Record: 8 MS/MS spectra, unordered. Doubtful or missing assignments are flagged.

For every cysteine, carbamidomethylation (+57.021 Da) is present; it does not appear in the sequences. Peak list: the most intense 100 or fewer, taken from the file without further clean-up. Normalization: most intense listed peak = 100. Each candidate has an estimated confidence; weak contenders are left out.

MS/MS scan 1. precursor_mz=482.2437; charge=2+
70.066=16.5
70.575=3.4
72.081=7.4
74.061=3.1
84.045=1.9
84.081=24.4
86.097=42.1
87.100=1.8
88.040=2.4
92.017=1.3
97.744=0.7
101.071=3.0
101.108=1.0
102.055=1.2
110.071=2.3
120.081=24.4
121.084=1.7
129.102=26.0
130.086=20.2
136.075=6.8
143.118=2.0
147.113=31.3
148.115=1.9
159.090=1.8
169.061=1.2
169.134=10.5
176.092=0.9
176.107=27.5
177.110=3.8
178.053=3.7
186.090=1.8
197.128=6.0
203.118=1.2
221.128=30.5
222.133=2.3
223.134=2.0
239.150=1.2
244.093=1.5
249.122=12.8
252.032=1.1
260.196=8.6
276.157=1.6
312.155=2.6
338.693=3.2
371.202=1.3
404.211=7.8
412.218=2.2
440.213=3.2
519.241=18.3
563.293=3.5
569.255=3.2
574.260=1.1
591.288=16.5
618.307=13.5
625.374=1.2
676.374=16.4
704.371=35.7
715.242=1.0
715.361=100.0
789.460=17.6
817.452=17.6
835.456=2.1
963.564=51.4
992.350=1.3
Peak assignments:
  715.361 y7
  147.113 y1
  221.128 a2
  129.102 y1-H2O
  84.081 immonium K-NH3
  120.081 immonium F
  130.086 y1-NH3
  519.241 y5
  70.066 immonium P
  618.307 y6
  249.122 b2
  169.134 internal PV-CO
  404.211 y4
  72.081 immonium V
  197.128 internal PV
  569.255 internal PVDGAE
  440.213 internal PVDGA
  74.061 immonium T
  312.155 internal PVD
  88.040 immonium D
  222.133 a2 isotope
  84.045 immonium E-H2O
  148.115 y1 isotope
  121.084 immonium F isotope
  276.157 y2
  244.093 internal DGA
  102.055 immonium E
  101.108 immonium K
Best candidate: FTPVDGAEK 0.99
Chemical formula: C43H66N10O15 | Mass error: +2.0 ppm | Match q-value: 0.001 | Neutral mass: 962.473 Da

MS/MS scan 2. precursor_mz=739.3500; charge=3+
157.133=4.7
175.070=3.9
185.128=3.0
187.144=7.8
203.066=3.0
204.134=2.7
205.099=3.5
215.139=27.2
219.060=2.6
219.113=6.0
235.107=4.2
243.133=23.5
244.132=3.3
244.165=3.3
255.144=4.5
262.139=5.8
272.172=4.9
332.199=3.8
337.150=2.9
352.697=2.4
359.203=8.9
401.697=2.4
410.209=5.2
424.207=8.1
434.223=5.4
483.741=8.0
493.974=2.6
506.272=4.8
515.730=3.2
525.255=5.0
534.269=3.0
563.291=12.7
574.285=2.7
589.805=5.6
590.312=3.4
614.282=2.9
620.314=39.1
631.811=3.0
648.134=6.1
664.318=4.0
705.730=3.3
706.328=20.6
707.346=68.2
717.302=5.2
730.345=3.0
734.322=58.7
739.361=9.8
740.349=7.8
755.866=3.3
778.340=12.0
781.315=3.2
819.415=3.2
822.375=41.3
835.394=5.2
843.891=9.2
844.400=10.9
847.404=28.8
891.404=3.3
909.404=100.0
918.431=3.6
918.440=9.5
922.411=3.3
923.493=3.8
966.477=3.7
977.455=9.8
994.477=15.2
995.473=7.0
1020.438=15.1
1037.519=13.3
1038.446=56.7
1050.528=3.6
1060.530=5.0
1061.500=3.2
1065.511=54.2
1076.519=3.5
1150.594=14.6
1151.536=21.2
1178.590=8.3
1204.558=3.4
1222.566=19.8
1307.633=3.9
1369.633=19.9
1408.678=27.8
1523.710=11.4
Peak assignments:
  909.404 y9
  707.346 y7
  734.322 b6
  1038.446 y10
  1065.511 b9
  822.375 y8
  620.314 y6
  847.404 b7
  215.139 internal LE-CO
  243.133 internal LE
  1151.536 y11
  706.328 a6
  1369.633 y13
  1222.566 y12
  994.477 b8
  1020.438 y10-H2O
  1150.594 a10
  1037.519 a9
  563.291 y5
  977.455 b8-NH3
  359.203 y3
  1178.590 b10
  424.207 b7 2+
  995.473 b8 isotope
  219.113 internal FA
  589.805 b10 2+
  717.302 b6-NH3
  272.172 y2
  506.272 y4
  157.133 internal AL-CO
  255.144 y2-NH3
  235.107 internal FS
  1307.633 b11
  175.070 internal SD-CO
  332.199 internal IFA
  966.477 a8
  1204.558 y12-H2O
  891.404 y9-H2O
  819.415 a7
  203.066 internal SD
  185.128 internal AL
  337.150 b3-NH3
Best candidate: [Gln->pyro-Glu]-QNKENHIFALESDSGGFSPR 0.99
Chemical formula: C96H142N28O33 | Mass error: -0.6 ppm | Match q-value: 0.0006 | Neutral mass: 2215.028 Da

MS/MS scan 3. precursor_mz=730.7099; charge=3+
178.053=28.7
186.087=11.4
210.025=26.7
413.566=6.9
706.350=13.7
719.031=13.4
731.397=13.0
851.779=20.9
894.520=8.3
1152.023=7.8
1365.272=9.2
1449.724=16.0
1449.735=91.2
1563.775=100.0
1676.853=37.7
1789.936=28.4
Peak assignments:
  1563.775 y13
  1449.735 y12
  1676.853 y14
  1789.936 y15
  186.087 b2
  894.520 y7
Best candidate: ANGGTLINPNTQDTRFELTK 0.90
Chemical formula: C93H152N28O33 | Mass error: +0.1 ppm | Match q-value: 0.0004 | Neutral mass: 2189.108 Da

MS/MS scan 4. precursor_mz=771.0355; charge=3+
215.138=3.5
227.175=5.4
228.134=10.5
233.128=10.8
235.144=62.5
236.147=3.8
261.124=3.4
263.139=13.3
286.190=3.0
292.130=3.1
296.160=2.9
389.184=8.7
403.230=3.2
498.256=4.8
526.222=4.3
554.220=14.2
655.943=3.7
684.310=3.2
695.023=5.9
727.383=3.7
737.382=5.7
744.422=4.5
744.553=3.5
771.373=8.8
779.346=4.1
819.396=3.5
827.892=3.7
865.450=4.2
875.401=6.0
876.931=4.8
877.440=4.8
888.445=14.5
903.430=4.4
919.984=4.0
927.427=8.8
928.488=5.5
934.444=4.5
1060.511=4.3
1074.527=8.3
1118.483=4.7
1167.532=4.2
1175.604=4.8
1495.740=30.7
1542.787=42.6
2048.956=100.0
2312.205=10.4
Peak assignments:
  2048.956 y18
  235.144 a2
  1495.740 y13
  888.445 y8
  263.139 b2
  1074.527 y19 2+
  498.256 y4
  236.147 a2 isotope
  292.130 internal SFG
Best candidate: YVAESEHPLYSFGYGLSYTK 0.90
Chemical formula: C109H151N23O33 | Mass error: +0.1 ppm | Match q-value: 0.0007 | Neutral mass: 2310.085 Da

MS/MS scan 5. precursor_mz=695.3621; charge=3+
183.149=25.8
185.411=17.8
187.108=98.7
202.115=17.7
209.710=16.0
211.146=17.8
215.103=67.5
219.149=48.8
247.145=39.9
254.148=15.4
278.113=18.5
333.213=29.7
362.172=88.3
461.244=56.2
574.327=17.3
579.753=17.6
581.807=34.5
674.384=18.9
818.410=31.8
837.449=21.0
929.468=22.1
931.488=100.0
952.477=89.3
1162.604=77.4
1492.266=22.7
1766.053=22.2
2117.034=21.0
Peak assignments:
  187.108 a2
  952.477 y8
  362.172 b3
  1162.604 y10
  215.103 b2
  461.244 b4
  219.149 internal VF-CO
  247.145 internal VF
  581.807 y10 2+
  333.213 y3
  183.149 internal PL-CO
  837.449 y7
  278.113 internal YN
  211.146 internal PL
  574.327 b5
Best candidate: DVFVLAYNPLDQNVYVSK 0.90
Chemical formula: C97H146N22O29 | Mass error: +0.9 ppm | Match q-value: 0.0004 | Neutral mass: 2083.064 Da

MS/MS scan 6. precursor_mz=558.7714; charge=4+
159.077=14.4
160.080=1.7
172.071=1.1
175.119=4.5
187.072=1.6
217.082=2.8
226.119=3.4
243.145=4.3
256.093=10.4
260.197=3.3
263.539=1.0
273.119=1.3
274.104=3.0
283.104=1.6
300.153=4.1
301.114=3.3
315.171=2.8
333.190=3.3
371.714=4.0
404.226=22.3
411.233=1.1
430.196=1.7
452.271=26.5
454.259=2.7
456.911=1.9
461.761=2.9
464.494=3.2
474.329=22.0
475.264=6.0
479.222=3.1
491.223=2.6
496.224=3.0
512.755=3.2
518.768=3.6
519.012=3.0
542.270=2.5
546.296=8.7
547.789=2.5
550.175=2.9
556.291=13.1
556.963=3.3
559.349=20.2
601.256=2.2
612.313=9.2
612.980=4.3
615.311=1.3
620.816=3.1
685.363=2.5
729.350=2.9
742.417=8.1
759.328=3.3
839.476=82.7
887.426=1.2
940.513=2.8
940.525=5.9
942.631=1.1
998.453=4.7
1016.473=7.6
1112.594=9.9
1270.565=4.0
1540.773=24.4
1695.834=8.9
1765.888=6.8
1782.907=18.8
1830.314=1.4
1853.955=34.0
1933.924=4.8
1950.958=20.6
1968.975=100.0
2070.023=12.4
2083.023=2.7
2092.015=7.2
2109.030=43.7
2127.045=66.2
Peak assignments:
  2127.045 y20-H2O
  159.077 b2
  256.093 b3-NH3
  546.296 y5
  475.264 y4
  175.119 y1
  160.080 b2 isotope
  273.119 b3
Best candidate: SANNINSTGFPEPPPYAGDKR 0.90
Chemical formula: C97H146N28O33 | Mass error: -1.9 ppm | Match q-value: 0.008 | Neutral mass: 2231.056 Da

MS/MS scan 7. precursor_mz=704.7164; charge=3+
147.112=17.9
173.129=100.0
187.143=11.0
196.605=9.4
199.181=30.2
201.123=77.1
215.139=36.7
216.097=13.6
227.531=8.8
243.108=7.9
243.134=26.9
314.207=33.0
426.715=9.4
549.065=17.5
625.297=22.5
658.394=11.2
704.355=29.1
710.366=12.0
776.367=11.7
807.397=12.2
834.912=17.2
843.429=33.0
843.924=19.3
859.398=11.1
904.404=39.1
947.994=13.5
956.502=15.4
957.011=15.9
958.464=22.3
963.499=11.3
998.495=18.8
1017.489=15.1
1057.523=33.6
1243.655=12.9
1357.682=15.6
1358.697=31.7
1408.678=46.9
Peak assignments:
  173.129 a2
  201.123 b2
  215.139 internal TI
  1057.523 y9
  314.207 b3
  843.429 y15 2+
  958.464 y8
  843.924 y15 2+ isotope
  147.112 y1
  834.912 y15-NH3 2+
  957.011 y17 2+ isotope
  1357.682 y12
  956.502 y17 2+
  216.097 internal NT
  947.994 y17-NH3 2+
  859.398 y7
  187.143 internal TI-CO
Best candidate: TVLINTIDGKVVYNSANYK 0.45; or TVLINTLDGKVVYNSANYK 0.45
Leucine and isoleucine cannot be told apart here.
Neutral mass: 2111.127 Da

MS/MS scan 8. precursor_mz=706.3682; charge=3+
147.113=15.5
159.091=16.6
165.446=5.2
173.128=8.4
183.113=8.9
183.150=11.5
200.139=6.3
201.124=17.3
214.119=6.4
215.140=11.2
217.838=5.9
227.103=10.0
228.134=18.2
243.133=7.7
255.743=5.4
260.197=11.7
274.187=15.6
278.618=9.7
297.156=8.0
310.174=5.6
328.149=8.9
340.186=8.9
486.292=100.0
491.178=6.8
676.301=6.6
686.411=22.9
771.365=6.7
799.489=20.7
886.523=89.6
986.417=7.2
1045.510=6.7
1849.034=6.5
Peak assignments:
  486.292 y4
  886.523 y8
  686.411 y6
  799.489 y7
  228.134 b2
  201.124 internal IS
  147.113 y1
  260.197 y2
  215.140 internal EL-CO
  227.103 internal PE
  340.186 internal IPE
  183.113 internal IS-H2O
  173.128 internal IS-CO
  243.133 internal EL
  200.139 a2
Best candidate: INNFDASQNNISISIPELK 0.90
Chemical formula: C92H149N25O32 | Mass error: +1.3 ppm | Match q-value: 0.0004 | Neutral mass: 2116.083 Da

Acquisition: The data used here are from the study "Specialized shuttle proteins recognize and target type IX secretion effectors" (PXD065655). Species: Flavobacterium johnsoniae. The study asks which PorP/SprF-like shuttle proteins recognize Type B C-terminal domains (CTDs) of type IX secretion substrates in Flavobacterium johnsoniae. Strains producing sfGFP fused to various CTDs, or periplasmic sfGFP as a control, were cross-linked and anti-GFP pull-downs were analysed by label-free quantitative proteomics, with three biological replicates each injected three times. The proteins had been digested by trypsin. Spectrometer: Q Exactive Plus. Fragment peaks have been charge-reduced to 1+ wherever their charge could be determined.